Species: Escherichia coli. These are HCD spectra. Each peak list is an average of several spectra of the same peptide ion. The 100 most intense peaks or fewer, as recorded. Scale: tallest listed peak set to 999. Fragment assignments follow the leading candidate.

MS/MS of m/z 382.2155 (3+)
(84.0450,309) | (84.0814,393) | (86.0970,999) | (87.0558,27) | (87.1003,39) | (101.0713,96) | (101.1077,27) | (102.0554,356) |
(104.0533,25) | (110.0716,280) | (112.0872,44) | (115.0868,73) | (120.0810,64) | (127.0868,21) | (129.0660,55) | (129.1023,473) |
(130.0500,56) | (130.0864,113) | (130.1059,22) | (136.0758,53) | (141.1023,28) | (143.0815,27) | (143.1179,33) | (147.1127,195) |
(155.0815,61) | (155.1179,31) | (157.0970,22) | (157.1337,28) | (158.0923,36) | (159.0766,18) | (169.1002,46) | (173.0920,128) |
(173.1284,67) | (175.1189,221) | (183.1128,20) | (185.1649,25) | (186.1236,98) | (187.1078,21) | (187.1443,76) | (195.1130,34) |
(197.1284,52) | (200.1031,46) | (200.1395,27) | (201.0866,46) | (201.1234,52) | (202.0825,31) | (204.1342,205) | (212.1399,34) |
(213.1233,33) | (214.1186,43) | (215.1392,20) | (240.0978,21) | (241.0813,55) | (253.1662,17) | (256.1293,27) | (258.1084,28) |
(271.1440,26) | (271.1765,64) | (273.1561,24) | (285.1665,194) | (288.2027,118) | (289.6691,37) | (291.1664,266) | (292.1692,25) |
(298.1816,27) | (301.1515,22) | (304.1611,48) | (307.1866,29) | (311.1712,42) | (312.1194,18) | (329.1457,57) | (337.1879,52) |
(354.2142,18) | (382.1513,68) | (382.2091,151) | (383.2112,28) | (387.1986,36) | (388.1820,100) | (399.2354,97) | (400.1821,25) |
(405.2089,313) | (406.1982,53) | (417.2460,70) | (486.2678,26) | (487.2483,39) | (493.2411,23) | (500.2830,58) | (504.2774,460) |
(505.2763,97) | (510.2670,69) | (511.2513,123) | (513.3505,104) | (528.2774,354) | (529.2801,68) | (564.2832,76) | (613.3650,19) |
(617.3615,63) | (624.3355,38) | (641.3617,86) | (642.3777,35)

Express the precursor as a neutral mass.
That works out to 1143.625 Da: (m/z − 1.00728) × 3.

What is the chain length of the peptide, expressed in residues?
It contains 11 residues.

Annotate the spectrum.
  84.0450 imm(E-H2O)
  84.0814 imm(K-NH3)
  86.0970 imm(L/I)
  87.0558 imm(N)
  87.1003 imm(L/I) iso1
  101.0713 imm(Q)
  101.1077 a1
  102.0554 imm(E)
  115.0868 internal AA-CO
  127.0868 b3-H2O++
  129.1023 y1-H2O
  130.0864 y1-NH3
  130.1059 y1-H2O iso1
  143.0815 internal AA
  147.1127 y1
  183.1128 b2-NH3
  186.1236 y2-H2O
  187.1078 y2-NH3
  200.1031 internal AQ
  200.1395 b2
  202.0825 internal NS
  204.1342 y2
  214.1186 internal VN
  240.0978 internal QE-H2O
  253.1662 b3-H2O
  256.1293 b5-NH3++
  258.1084 internal QE
  271.1440 internal AAQ
  271.1765 b3
  273.1561 y3-H2O
  291.1664 y3
  292.1692 y3 iso1
  301.1515 internal VNS
  329.1457 internal AQE
  382.2091 precursor+++
  387.1986 y4-H2O
  388.1820 y4-NH3
  399.2354 b4
  400.1821 internal AAQE
  405.2089 y4
  486.2678 y5-H2O
  487.2483 y5-NH3
  500.2830 a5
  504.2774 y5
  505.2763 y5 iso1
  510.2670 b5-H2O
  511.2513 b5-NH3
  528.2774 b5
  529.2801 b5 iso1
  613.3650 a6
  617.3615 y6
  624.3355 b6-NH3
  641.3617 b6

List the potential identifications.
#1 KAAQEIVNSGK (0.99)

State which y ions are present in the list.
y1, y2, y3, y4, y5 and y6.